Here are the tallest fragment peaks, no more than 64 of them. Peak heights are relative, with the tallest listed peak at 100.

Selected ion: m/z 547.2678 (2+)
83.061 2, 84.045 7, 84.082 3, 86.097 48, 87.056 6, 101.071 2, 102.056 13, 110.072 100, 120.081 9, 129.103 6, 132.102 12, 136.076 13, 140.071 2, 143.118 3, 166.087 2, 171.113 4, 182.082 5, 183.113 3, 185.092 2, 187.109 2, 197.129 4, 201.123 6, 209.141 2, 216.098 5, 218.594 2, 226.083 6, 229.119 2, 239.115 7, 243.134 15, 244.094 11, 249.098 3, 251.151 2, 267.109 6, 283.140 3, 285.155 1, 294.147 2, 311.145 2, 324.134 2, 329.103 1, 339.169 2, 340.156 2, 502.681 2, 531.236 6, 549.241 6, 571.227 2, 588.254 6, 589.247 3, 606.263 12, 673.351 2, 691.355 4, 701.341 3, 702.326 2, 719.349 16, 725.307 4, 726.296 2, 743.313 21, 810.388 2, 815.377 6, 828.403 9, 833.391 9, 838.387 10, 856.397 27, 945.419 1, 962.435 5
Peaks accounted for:
* 84.05 = imm(E-H2O)
* 86.10 = imm(L/I)
* 87.06 = imm(N)
* 101.07 = imm(Q)
* 102.06 = a1
* 110.07 = imm(H)
* 132.10 = y1
* 143.12 = int GL-CO
* 171.11 = int GL
* 216.10 = int NE-CO
* 226.08 = int NE-H2O
* 239.12 = a2
* 243.13 = y2-H2O
* 244.09 = int NE
* 249.10 = b2-H2O
* 267.11 = b2
* 283.14 = int GPQ
* 285.16 = int GLN
* 324.13 = b3
* 531.24 = b5-H2O
* 549.24 = b5
* 588.25 = b6-H2O
* 606.26 = b6
* 673.35 = y6
* 691.36 = a7
* 701.34 = b7-H2O
* 702.33 = b7-NH3
* 719.35 = b7
* 815.38 = b8-H2O
* 833.39 = b8
* 962.44 = b9
Possible sequences:
* EHGPQGLNEL [very high, 99%]
Mods: none
Calculated mass: 1092.5200 Da
Precursor error: +1.0 ppm
Intensity explained: 68%
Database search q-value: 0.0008
Protein: Cohesin subunit SA-3 (STAG3, Q9UJ98)
Residues: 942-951
Species: Homo sapiens
Measured neutral mass: 1092.521 Da
Stretches of unproven order: E1-H2

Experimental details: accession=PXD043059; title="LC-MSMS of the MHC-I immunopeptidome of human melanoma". Material from Homo sapiens was analysed. Conditions of this sample: extract: MHC class I immunoprecipitated peptides. Peptides analyzed as is, no protease digest. The instrument used was orbitrap.